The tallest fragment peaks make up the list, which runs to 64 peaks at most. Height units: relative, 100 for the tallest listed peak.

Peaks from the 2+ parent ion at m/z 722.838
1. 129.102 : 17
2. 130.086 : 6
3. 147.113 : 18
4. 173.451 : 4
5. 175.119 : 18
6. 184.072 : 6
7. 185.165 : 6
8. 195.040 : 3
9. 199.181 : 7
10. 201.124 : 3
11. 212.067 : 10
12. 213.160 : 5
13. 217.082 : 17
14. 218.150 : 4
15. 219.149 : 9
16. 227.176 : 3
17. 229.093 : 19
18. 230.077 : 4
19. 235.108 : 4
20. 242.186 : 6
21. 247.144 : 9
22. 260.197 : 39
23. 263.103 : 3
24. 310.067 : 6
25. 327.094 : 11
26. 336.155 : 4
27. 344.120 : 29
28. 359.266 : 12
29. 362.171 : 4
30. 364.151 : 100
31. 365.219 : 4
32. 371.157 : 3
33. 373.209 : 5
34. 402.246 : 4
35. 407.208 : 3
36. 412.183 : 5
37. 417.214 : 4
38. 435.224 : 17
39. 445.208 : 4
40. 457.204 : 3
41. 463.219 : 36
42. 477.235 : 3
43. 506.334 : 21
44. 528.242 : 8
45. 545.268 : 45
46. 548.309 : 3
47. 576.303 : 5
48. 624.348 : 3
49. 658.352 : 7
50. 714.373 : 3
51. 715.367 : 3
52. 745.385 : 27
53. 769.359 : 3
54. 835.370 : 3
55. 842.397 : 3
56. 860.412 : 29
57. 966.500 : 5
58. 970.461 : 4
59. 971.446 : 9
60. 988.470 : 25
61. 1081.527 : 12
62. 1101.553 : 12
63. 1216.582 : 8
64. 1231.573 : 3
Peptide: NNDLQDSLPSADR
Probability correct: 99%
Modified residues: none
Molecular formula: C57H93N19O25
Theoretical neutral mass: 1443.6590 Da
Explained intensity: 38%
Measured neutral mass: 1443.661 Da
Marked peaks:
1. 129.102 : 17 unassigned
2. 130.086 : 6 unassigned
3. 147.113 : 18 unassigned
4. 173.451 : 4 unassigned
5. 175.119 : 18 y1
6. 184.072 : 6 unassigned
7. 185.165 : 6 unassigned
8. 195.040 : 3 unassigned
9. 199.181 : 7 unassigned
10. 201.124 : 3 unassigned
11. 212.067 : 10 b2-NH3
12. 213.160 : 5 unassigned
13. 217.082 : 17 unassigned
14. 218.150 : 4 unassigned
15. 219.149 : 9 unassigned
16. 227.176 : 3 unassigned
17. 229.093 : 19 b2
18. 230.077 : 4 unassigned
19. 235.108 : 4 unassigned
20. 242.186 : 6 unassigned
21. 247.144 : 9 unassigned
22. 260.197 : 39 unassigned
23. 263.103 : 3 unassigned
24. 310.067 : 6 unassigned
25. 327.094 : 11 b3-NH3
26. 336.155 : 4 unassigned
27. 344.120 : 29 b3
28. 359.266 : 12 unassigned
29. 362.171 : 4 unassigned
30. 364.151 : 100 unassigned
31. 365.219 : 4 unassigned
32. 371.157 : 3 internal-PSAD
33. 373.209 : 5 unassigned
34. 402.246 : 4 unassigned
35. 407.208 : 3 unassigned
36. 412.183 : 5 unassigned
37. 417.214 : 4 unassigned
38. 435.224 : 17 unassigned
39. 445.208 : 4 unassigned
40. 457.204 : 3 b4
41. 463.219 : 36 unassigned
42. 477.235 : 3 unassigned
43. 506.334 : 21 unassigned
44. 528.242 : 8 y5-NH3
45. 545.268 : 45 y5
46. 548.309 : 3 unassigned
47. 576.303 : 5 unassigned
48. 624.348 : 3 unassigned
49. 658.352 : 7 y6
50. 714.373 : 3 unassigned
51. 715.367 : 3 unassigned
52. 745.385 : 27 y7
53. 769.359 : 3 unassigned
54. 835.370 : 3 unassigned
55. 842.397 : 3 y8-H2O
56. 860.412 : 29 y8
57. 966.500 : 5 unassigned
58. 970.461 : 4 y9-H2O
59. 971.446 : 9 y9-NH3
60. 988.470 : 25 y9
61. 1081.527 : 12 unassigned
62. 1101.553 : 12 y10
63. 1216.582 : 8 y11
64. 1231.573 : 3 unassigned

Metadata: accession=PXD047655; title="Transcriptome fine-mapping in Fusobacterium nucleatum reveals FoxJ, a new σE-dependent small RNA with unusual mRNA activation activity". The sample originates from Fusobacterium nucleatum subsp. nucleatum ATCC 23726. Recorded for this sample: strain: ATCC 23726; material: cells; genome: NZ_CP028109.1. Protease for the digest: trypsin. For these measurements the instrument was Orbitrap Fusion and fragmentation was done by HCD.